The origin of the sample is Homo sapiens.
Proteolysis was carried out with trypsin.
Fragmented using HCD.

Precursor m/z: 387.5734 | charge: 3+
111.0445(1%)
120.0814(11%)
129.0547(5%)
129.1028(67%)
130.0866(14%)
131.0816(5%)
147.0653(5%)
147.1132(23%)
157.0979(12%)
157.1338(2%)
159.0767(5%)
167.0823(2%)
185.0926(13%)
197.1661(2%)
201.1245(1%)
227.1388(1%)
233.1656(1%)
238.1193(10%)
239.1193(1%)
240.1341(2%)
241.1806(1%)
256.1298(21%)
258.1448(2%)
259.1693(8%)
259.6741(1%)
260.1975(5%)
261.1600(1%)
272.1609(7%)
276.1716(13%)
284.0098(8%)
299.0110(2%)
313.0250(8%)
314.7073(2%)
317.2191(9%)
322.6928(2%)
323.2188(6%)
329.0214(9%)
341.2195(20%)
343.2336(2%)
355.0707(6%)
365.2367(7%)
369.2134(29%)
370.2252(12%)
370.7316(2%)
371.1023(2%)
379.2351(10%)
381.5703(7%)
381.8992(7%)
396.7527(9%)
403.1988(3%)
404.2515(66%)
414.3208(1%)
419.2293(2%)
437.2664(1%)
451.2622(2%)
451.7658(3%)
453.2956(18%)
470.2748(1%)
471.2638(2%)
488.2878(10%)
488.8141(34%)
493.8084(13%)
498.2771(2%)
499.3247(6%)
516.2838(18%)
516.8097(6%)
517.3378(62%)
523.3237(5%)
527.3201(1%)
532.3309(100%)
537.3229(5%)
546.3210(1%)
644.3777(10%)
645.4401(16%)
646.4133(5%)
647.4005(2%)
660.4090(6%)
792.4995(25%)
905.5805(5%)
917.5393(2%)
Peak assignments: 532.3309 = y10++; 129.1028 = y1-H2O; 404.2515 = y4; 517.3378 = y5; 488.8141 = y9++; 369.2134 = b4; 792.4995 = y7; 147.1132 = y1; 256.1298 = b3; 341.2195 = a4; 516.2838 = b5; 453.2956 = y8++; 130.0866 = y1-NH3; 276.1716 = int(FK); 185.0926 = b2; 157.0979 = a2; 120.0814 = Imm-F; 488.2878 = a5; 644.3777 = b6; 238.1193 = b3-H2O; 379.2351 = b7++; 396.7527 = y7++; 317.2191 = y3; 259.1693 = y5++; 272.1609 = int(SAI); 381.8992 = precursor-NH3+++; 381.5703 = precursor-H2O+++; 323.2188 = y6++; 499.3247 = y5-H2O; 905.5805 = y8; 159.0767 = int(SA); 523.3237 = y10-H2O++; 260.1975 = y2; 131.0816 = int(SA-CO); 451.7658 = b9++ 13C; 451.2622 = b9++; 314.7073 = y6-NH3++; 258.1448 = int(ISG); 240.1341 = int(ISG-H2O); 167.0823 = b2-H2O; 498.2771 = b5-H2O; 322.6928 = b6++; 419.2293 = int(SAIF); 261.1600 = int(IF); 201.1245 = int(IS); 233.1656 = int(IF-CO)
Sequence: PSAIFKISGLK
Confidence: very strong, 99%
Calculated monoisotopic mass: 1159.6965 Da
Matched intensity: 83%
Bonds covered: 10 of 10
Protein's organism: Homo sapiens
Order taken from the database: none